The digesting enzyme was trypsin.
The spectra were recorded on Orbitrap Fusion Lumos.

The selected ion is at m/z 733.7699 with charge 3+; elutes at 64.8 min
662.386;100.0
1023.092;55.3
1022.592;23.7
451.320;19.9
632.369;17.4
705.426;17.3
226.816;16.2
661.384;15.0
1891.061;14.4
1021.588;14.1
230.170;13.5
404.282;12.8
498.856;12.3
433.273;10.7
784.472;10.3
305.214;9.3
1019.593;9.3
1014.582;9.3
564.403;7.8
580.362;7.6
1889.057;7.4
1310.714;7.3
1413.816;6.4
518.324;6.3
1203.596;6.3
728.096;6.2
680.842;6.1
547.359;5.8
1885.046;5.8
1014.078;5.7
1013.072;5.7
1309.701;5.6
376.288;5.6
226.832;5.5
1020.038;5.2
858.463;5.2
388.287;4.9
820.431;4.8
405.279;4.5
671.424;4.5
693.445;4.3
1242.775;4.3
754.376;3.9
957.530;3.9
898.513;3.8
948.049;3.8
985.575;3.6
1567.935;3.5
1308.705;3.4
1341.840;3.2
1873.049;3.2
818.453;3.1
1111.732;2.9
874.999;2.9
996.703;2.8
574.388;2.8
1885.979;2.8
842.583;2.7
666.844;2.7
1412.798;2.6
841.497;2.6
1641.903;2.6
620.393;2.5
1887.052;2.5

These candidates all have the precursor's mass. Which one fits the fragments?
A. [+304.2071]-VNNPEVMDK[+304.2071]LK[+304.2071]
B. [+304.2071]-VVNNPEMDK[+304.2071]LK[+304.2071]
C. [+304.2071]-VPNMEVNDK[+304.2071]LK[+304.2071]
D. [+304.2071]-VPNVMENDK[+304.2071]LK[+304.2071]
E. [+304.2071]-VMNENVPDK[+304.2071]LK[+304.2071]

A, that is, [+304.2071]-VNNPEVMDK[+304.2071]LK[+304.2071]. b and y ions that find a matching peak: 20 for A, 12 for B, 10 for C, 10 for D and 10 for E.

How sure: 0.99
Annotation: 305.214 tag ion, 376.288 a1, 404.282 b1, 451.320 y1, 498.856 y3(2+), 518.324 b2, 547.359 y4-H2O(2+), 564.403 y2, 632.369 b3, 671.424 y6(2+), 728.096 parent-NH3(3+), 784.472 y8(2+), 818.453 b9(2+), 841.497 y9(2+), 858.463 b5, 874.999 b10(2+), 898.513 y10(2+), 957.530 b6, 996.703 y3, 1111.732 y4, 1203.596 b8, 1242.775 y5, 1341.840 y6, 1567.935 y8